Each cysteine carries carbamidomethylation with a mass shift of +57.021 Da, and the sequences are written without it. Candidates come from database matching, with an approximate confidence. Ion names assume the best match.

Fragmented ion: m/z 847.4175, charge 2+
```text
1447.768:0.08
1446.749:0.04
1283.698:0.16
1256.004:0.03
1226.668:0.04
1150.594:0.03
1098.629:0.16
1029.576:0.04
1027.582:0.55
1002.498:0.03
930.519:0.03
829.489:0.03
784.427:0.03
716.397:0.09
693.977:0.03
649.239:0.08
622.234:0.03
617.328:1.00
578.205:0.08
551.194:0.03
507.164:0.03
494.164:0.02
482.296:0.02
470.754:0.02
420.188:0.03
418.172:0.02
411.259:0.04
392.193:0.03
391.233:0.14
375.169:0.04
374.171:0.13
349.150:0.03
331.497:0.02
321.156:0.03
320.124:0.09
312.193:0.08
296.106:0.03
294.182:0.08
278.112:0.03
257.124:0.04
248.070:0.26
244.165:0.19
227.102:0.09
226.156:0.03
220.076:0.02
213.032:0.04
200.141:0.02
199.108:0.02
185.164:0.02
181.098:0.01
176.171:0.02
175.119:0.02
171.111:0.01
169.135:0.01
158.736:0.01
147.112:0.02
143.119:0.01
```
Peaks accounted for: 147.112 -> y1 | 171.111 -> PT-CO internal | 181.098 -> PT-H2O internal | 199.108 -> PT internal | 220.076 -> a2 | 226.156 -> y2-H2O | 227.102 -> PE internal | 244.165 -> y2 | 248.070 -> b2 | 257.124 -> GGAA internal | 278.112 -> YGG internal | 294.182 -> PTL-H2O internal | 312.193 -> PTL internal | 349.150 -> YGGA internal | 374.171 -> PEF internal | 391.233 -> y3 | 411.259 -> PTLV internal | 507.164 -> b5-H2O | 578.205 -> b6-H2O | 617.328 -> y5 | 649.239 -> b7-H2O | 716.397 -> y6 | 829.489 -> y7 | 930.519 -> y8 | 1027.582 -> y9 | 1098.629 -> y10 | 1226.668 -> y12 | 1283.698 -> y13 | 1446.749 -> y14
Top hit: SCYGGAAPTLVPEFPK
How sure: almost certain, 99%
Other possibilities: none found
Protein match: Lipoprotein (Bd0735, Q6MPV5); Neutral mass: 1692.820 Da; Order not shown by the fragments: S1-C2, G5-A6, P12-E13

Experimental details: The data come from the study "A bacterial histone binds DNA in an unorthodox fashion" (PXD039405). Recorded for this sample: organism: Bdellovibrio bacteriovorus; material: cells; extract: whole cell extract; method: Q Exactive, HCD, 120 min gradient. The digest was prepared with trypsin. The technique used to fragment the peptides was HCD.